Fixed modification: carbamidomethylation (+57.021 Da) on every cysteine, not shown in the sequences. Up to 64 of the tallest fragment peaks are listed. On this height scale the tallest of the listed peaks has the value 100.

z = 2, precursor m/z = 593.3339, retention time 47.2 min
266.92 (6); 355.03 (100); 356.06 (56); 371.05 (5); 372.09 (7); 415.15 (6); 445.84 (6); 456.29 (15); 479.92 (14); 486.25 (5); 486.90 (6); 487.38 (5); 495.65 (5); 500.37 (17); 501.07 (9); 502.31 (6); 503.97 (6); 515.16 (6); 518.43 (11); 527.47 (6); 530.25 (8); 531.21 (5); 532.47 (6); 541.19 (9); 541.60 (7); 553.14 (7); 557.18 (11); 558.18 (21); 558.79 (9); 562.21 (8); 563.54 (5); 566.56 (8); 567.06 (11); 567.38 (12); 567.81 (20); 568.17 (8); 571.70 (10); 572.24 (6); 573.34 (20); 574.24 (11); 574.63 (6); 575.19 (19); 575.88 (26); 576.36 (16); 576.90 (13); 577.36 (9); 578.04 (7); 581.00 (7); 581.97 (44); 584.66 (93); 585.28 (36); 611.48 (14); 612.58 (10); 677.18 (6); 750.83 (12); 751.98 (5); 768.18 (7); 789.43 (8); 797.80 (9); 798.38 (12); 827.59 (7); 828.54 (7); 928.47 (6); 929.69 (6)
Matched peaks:
486.25,y4
573.34,y5
929.69,y8
501.07,y9²⁺
372.09,b5
500.37,b6
584.66,parent-H2O²⁺
Rank 1: GAGADQISVLVR
Certainty: confident, 99%
Calculated mass: 1184.6513 Da
Mass error: +1.6 ppm
Share of listed intensity explained: 18%
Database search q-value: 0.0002
Protein match: Mediator of RNA polymerase II transcription subunit 18 (MED18, Q9SJZ6)
Residues: 78-89
Species: Arabidopsis thaliana
Precursor neutral mass: 1184.653 Da
Residues whose order the peaks leave open: G1-G3, V9-R12

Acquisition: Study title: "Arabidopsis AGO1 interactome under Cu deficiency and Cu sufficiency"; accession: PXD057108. The sample was obtained from Arabidopsis thaliana. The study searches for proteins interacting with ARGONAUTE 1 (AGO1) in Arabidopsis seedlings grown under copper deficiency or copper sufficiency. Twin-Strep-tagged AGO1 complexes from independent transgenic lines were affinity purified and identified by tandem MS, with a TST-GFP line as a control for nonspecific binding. Experimental condition: strain: Col-0; material: seedlings; time: 12 days growth; extract: Strep-Tactin affinity purification of TST-AGO1 complexes. The protease here was trypsin. MS2 spectra: CID, acquired on Orbitrap Fusion. Fragment tolerance: 0.5 m/z.